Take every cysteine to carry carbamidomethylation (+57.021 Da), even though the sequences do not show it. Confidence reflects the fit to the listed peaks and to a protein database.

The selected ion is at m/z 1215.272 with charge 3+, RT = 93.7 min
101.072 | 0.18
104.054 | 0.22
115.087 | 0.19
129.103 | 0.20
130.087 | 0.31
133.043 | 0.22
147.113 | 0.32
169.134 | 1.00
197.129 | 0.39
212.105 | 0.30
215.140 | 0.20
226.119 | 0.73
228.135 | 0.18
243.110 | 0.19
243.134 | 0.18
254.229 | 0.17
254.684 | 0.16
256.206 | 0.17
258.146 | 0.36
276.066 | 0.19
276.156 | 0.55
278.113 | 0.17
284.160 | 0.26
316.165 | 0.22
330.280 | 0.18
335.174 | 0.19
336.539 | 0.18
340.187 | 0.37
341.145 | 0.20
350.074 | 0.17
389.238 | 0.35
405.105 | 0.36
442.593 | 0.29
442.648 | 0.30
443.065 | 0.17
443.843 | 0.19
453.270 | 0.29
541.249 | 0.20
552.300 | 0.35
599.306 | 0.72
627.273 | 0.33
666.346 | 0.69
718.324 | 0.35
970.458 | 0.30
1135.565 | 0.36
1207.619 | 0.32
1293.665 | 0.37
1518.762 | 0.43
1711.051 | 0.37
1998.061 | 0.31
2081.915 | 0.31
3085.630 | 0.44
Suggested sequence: ALMQNPEILLCDEPVSSLDPQSAQDILNYIEK
Confidence: 90%
Alternative assignments: nothing close
Modified residues: only the fixed ones
Elemental formula: C158H255N39O55S2
Explained intensity: 46%
Protein match: Phosphonate ABC transporter, ATP-binding protein (HMPREF9195_00025, A0AA87TFW8)
Location: 159-190
Residues whose order the peaks leave open: A1-M3, Q4-D19, P20-Q21, S22-L27
Peaks accounted for: 147.113 [y1] | 276.156 [y2] | 389.238 [y3] | 552.300 [y4] | 666.346 [y5] | 1293.665 [y11] | 1518.762 [y13] | 316.165 [b3] | 129.103 [y1-H2O] | 130.087 [y1-NH3] | 258.146 [y2-H2O] | 541.249 [b5-NH3] | 284.160 [PVS internal] | 340.187 [PEI internal] | 341.145 [NPE internal] | 405.105 [CDE internal] | 453.270 [PEIL internal] | 599.306 [PVSSLD internal] | 627.273 [PQSAQD internal] | 101.072 [Q immonium] | 104.054 [M immonium] | 133.043 [C(cam) immonium]

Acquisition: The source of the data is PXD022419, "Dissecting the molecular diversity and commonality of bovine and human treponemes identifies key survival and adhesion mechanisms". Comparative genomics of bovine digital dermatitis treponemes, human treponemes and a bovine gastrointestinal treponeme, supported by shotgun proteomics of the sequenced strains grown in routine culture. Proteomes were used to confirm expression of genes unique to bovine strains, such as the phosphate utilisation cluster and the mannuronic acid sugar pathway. Sample details: organism: Treponema sp. T19; material: cell pellet. Protein digestion was performed with trypsin. Acquisition was done on Q Exactive.